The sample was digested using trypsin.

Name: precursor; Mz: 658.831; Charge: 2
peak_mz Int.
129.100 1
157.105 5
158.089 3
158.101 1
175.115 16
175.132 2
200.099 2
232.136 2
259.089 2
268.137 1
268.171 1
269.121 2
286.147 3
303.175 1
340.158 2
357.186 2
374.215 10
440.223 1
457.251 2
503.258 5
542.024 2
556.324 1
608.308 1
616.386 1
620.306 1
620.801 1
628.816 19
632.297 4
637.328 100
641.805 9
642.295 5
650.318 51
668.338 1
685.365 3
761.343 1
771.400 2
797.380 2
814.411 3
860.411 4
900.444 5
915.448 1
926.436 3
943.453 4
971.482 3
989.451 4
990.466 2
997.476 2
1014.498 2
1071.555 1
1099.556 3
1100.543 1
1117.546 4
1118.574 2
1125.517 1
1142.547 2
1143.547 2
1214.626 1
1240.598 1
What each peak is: y2-NH3+ at 286.147, y2+ at 303.175, y3-NH3+ at 357.186, y3+ at 374.215, b3-NH3+ at 440.223, b3+ at 457.251, y4+ at 503.258, b4+ at 556.324, y5+ at 632.297, parent-NH3++ at 650.318, b5-NH3+ at 668.338, b5+ at 685.365, y6+ at 761.343, b6-NH3+ at 797.380, b6+ at 814.411, y7+ at 860.411, a7+ at 915.448, b7-NH3+ at 926.436, b7+ at 943.453, y8+ at 989.451, b8-NH3+ at 997.476, b8+ at 1014.498, b9-NH3+ at 1125.517, b9+ at 1142.547, y9-NH3+ at 1143.547
Top hit: RK(+43.01)EVEEEAQR
Reliability: likely, 70%
Alternatives: (+43.01)-RKEVEEEAQR - unlikely, 20%
Localization is not certain.
Protein match: Myosin (PTSG_02918, F2U3Q4)
Organism: Salpingoeca rosetta
Precursor neutral mass: 1315.647 Da